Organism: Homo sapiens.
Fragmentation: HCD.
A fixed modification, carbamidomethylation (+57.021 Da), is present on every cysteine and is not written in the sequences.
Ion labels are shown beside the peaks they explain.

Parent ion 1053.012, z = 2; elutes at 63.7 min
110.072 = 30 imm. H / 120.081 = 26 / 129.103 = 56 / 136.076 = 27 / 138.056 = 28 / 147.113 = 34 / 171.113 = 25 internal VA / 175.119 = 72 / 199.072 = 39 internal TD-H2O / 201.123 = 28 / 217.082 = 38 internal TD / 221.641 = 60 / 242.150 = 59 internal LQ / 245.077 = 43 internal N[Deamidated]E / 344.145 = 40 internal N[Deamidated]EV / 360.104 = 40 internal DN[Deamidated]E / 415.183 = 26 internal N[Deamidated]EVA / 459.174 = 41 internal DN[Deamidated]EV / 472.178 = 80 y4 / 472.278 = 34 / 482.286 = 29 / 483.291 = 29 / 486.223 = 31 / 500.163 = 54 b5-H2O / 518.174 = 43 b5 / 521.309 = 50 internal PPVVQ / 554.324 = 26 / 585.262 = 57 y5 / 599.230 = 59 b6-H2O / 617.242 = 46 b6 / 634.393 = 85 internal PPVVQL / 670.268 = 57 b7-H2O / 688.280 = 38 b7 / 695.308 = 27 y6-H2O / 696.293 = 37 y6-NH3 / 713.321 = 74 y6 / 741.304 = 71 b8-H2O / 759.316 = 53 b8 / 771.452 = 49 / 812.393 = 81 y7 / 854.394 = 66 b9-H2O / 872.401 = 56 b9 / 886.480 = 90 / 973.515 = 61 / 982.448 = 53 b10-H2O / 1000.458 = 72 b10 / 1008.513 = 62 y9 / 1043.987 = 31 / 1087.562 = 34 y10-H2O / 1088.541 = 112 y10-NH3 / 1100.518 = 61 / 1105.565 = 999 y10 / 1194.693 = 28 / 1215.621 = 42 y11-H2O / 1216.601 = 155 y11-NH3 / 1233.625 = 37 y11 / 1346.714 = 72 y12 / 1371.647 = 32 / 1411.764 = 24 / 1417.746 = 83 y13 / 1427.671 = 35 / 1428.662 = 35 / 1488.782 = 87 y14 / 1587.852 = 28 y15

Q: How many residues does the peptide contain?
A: It has 20 residues.

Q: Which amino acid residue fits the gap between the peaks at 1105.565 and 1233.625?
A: The step is 128.060; glutamine (Q) has residue mass 128.059 and matches it.

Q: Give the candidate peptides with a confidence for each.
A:
  GTDN[Deamidated]EVAALQPPVVQLHDSN | almost certain

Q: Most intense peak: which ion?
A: m/z 1105.565: y10, the last 10 residues (PPVVQLHDSN), charge 1+.

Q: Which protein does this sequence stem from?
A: Collagen alpha-1(XVIII) chain (COL18A1, P39060), residues 1497 to 1516.